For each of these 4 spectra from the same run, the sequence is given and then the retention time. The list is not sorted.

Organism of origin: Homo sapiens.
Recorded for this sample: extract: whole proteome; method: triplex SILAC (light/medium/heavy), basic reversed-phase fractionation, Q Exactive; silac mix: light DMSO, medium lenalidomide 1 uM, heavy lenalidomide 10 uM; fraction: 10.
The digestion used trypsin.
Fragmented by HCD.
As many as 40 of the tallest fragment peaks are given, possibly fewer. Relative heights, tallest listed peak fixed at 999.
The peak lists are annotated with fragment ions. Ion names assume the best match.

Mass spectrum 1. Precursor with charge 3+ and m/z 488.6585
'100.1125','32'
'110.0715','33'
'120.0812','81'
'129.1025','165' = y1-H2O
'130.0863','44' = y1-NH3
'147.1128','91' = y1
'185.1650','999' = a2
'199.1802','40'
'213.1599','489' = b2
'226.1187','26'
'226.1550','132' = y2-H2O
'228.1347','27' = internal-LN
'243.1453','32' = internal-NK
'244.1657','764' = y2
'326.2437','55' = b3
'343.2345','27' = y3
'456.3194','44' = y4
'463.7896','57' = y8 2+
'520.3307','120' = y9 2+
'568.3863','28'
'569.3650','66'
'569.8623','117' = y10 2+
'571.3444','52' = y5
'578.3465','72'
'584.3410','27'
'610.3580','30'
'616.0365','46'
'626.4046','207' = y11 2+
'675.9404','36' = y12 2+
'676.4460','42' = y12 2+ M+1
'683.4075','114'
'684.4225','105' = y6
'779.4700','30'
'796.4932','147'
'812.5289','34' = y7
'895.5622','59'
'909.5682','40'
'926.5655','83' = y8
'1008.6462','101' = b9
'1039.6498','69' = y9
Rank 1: LVLVLNKIDLVPK
P(correct): 0.99
tR = 77.3 min

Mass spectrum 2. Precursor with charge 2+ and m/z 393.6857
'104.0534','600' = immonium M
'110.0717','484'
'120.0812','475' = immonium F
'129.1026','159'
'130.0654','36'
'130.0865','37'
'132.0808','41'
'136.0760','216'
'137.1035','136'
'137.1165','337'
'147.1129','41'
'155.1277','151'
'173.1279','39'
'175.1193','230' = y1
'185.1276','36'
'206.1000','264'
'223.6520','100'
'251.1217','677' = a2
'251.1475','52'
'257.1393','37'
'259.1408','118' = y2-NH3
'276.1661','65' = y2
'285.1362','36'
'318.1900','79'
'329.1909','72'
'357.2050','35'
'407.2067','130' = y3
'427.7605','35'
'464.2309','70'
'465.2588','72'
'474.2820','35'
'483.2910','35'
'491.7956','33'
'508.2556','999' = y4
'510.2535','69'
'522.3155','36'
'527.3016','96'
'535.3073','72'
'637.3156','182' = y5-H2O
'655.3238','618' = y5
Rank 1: MFTMTR
P(correct): 0.99
tR = 34.5 min

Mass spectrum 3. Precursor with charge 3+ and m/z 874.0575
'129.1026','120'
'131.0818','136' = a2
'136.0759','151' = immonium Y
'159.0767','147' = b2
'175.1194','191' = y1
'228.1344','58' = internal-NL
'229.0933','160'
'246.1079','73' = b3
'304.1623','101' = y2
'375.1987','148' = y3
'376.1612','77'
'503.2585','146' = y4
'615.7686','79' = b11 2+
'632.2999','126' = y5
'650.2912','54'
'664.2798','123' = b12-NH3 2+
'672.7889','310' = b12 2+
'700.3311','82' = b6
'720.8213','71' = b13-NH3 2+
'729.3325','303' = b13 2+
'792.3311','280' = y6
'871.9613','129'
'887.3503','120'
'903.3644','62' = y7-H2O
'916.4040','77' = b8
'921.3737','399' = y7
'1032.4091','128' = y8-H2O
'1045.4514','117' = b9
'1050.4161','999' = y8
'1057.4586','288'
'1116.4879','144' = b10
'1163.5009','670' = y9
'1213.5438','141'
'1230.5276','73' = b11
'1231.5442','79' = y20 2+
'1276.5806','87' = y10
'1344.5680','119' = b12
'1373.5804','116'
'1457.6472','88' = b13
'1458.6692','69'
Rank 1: SASYKYSEEANNLIEEC[Carbamidomethyl]EQAER
P(correct): 0.99
Probably mixed in: NNFC[Carbamidomethyl]GVGIC[Carbamidomethyl]YGSMNR (2+), giving b2 229.09; b3 376.16; y7 887.35; y9 1057.46; y11 1213.54; y12 1373.58
tR = 55.4 min

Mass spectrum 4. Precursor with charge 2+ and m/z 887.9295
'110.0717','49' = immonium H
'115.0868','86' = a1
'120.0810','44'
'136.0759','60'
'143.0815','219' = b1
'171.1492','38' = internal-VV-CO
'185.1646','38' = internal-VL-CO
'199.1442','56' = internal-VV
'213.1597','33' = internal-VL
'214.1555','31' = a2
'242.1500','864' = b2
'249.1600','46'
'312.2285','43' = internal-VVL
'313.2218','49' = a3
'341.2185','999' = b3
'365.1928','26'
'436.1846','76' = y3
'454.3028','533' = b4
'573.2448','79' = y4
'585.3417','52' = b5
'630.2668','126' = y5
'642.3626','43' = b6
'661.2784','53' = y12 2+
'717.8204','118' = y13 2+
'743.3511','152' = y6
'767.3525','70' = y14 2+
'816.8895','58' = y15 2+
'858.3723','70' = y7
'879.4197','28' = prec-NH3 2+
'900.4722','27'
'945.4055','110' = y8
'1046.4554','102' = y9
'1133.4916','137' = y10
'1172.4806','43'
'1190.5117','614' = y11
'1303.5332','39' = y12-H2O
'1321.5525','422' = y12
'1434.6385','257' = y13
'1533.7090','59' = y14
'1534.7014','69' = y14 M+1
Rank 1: [Carbamyl]-VVVLMGSTSDLGHC[Carbamidomethyl]EK
P(correct): 0.99
tR = 75.9 min